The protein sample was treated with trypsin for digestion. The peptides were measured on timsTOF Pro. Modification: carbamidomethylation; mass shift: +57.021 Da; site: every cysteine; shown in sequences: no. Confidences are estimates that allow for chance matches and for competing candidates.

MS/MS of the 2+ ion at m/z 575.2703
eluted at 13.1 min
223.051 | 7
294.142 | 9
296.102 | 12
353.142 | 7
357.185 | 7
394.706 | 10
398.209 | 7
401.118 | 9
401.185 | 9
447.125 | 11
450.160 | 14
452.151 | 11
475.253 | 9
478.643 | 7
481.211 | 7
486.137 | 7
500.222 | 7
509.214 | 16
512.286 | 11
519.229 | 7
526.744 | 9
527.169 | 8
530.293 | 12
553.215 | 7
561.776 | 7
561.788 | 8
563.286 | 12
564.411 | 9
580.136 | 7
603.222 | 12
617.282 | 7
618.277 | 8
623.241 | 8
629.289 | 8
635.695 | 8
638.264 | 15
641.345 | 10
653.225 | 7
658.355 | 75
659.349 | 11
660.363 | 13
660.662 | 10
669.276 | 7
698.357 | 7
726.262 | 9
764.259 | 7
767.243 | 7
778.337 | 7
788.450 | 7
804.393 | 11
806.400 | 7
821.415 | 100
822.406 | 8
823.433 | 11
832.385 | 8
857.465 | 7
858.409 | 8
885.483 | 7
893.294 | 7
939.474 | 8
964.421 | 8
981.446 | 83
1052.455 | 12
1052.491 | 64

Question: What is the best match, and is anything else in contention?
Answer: PACYQQLNR (prob. 99%)

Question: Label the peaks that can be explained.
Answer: internal-CYQ (452.15) | y4-H2O (512.29) | y8++ (526.74) | y4 (530.29) | b5-NH3 (603.22) | y5 (658.36) | y6-NH3 (804.39) | y6 (821.42) | y7-NH3 (964.42) | y7 (981.45)

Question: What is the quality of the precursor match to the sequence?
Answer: Expected m/z 575.2771; deviation -11.8 ppm.

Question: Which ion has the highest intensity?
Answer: The peak at m/z 821.415 is assigned to y6, which represents the last 6 residues (YQQLNR), charge 1+.